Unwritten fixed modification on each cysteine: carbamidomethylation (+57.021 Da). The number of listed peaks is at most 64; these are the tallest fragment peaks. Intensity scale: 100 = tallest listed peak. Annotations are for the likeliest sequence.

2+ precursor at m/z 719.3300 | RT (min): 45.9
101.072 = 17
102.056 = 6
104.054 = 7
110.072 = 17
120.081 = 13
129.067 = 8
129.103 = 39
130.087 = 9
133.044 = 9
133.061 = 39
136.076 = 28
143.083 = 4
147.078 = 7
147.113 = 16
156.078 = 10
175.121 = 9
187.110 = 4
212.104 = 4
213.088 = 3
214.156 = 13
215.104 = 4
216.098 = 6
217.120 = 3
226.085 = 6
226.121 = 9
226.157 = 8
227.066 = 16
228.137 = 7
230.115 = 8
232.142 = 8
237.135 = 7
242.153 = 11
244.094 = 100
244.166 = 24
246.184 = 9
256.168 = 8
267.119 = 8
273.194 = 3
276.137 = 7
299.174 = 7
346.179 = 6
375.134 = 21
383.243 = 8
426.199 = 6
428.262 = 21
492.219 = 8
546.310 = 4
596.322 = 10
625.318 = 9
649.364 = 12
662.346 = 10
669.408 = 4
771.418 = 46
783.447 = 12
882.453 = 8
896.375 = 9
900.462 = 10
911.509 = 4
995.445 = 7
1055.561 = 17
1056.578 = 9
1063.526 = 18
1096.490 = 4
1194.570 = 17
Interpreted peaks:
ion	m/z
y1	147.113
y2	246.184
y3	383.243
y4	546.310
y6	771.418
y7	900.462
y8	1063.526
y9	1194.570
b2	244.094
b3	375.134
y1-H2O	129.103
y1-NH3	130.087
y7-H2O	882.453
b2-H2O	226.085
b2-NH3	227.066
a2	216.098
internal-PQ	226.121
internal-HV	237.135
imm. Q	101.072
imm. E	102.056
imm. M	104.054
imm. H	110.072
imm. Y	136.076
Top hit: DQMYEPQYHVK
Certainty: 99%
Other possibilities: none close
Theoretical neutral mass: 1436.6395 Da
Precursor mass error: +4.2 ppm
Cleavages seen: 8 of 10
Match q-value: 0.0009
Observed mass: 1436.645 Da
Order taken from the database: D1-Q2, P6-Q7

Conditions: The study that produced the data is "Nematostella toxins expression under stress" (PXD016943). Species: Nematostella vectensis. Recorded for this sample: material: whole polyps (3 females pooled); strain: North Carolina population; treatment: control (20 °C, normal conditions). Digestion enzyme: trypsin. Mass spectrometer: Q Exactive. Fragmentation method: HCD.